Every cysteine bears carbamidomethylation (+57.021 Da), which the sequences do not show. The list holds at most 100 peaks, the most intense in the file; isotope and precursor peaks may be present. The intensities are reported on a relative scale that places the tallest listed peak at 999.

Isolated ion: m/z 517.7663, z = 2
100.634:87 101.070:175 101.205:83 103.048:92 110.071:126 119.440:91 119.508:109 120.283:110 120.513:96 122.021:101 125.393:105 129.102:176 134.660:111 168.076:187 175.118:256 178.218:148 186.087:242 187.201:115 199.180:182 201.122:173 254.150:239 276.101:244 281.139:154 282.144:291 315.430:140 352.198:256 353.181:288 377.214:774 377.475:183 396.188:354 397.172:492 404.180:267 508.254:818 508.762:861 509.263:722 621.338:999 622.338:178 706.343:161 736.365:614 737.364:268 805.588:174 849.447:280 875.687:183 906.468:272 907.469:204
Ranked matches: {"QGLDLMTTR": 0.99}
Modifications: none; Formula: C42H75N13O15S; Monoisotopic mass: 1033.5226 Da; Precursor mass error: -4.4 ppm; Source protein: RagB/SusD domain protein (Fjoh_2712, A5FGD1); Protein positions: 491-499; Measured neutral mass: 1033.518 Da; Stretches of unproven order: none
Fragment annotation:
175.12  y1
377.21  y3
508.25  y4
621.34  y5
736.37  y6
849.45  y7
906.47  y8
186.09  b2
168.08  b2-H2O
282.14  b3-NH3
396.19  b4-H2O
397.17  b4-NH3
101.07  a1
508.76  precursor-H2O++
509.26  precursor-H2O++ M+1
622.34  y5 M+1
737.36  y6 M+1
907.47  y8 M+1

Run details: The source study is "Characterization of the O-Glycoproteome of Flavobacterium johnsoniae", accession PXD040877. Source species: Flavobacterium johnsoniae UW101. Sample conditions: strain: UW101; extract: SDS-PAGE gel bands, trypsin digest. The peptides come from proteins digested with trypsin. Instrument of acquisition: Orbitrap Fusion Lumos.